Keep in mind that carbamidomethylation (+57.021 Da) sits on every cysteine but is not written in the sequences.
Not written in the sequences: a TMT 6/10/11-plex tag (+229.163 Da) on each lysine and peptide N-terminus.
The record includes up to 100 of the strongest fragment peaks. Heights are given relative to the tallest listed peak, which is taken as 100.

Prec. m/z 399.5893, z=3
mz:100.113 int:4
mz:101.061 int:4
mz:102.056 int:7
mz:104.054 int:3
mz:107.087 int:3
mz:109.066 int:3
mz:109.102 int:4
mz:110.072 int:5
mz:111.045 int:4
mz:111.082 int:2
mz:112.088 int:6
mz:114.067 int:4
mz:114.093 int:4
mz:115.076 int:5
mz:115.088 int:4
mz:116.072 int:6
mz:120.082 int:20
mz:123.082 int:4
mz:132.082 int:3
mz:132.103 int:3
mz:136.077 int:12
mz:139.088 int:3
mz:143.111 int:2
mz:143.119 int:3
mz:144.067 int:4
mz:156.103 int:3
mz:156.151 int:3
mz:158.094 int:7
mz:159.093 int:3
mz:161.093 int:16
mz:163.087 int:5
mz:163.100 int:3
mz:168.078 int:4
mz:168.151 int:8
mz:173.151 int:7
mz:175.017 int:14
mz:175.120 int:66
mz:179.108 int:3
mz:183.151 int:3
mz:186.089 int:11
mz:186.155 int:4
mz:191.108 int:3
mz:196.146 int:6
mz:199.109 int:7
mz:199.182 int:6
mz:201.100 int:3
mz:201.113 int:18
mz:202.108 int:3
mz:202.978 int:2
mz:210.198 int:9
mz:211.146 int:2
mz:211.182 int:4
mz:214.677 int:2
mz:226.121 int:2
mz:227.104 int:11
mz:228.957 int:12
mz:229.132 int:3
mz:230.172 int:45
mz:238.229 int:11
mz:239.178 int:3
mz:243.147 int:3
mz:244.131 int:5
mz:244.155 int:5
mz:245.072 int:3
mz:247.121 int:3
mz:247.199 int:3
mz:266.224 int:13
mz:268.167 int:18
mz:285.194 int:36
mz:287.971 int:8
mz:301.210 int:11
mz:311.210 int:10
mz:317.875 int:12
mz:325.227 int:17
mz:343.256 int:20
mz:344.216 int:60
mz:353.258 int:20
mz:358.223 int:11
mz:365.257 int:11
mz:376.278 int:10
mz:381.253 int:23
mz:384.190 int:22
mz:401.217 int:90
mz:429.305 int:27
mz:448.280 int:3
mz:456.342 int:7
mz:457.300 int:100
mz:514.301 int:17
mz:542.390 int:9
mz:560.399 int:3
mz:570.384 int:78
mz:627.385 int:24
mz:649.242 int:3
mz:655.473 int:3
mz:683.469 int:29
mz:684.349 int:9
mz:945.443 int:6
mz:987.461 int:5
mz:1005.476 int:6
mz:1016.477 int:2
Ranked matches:
* NLLLIPER	98%
Modified residues: only the fixed ones | Elemental formula: C52[13C]4H98N13[15N]O14 | Calculated monoisotopic mass: 1195.7491 Da | Bonds covered: 6 of 7 | From protein: Gamma-glutamate-cysteine ligase (gshA, Q0KEU8) | Location: 95-102 | Protein's organism: Cupriavidus necator | Observed mass: 1195.746 Da | Order taken from the database: P6-E7
Fragment matches:
- b2, 457.300
- y3, 401.217
- b3, 570.384
- y1, 175.120
- b1, 344.216
- cleaved tag, 230.172
- b4, 683.469
- a2, 429.305
- y5, 627.385
- y3-17, 384.190
- y3(2+), 201.113
- y4, 514.301
- internal PE, 227.104
- a3, 542.390
- internal PE-28, 199.109
- E immonium, 102.056
- y1-17, 158.094
- R-17 immonium, 112.088
- internal IP-28, 183.151
- a4, 655.473
- internal IP, 211.146

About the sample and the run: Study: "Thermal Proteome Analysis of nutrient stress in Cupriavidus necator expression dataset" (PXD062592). The origin of the sample is Cupriavidus necator H16. Sample details: strain: H16; material: cells. Protein cleavage by trypsin. The peptides were measured on Q Exactive. Fragment peaks have been charge-reduced to 1+ wherever their charge could be determined.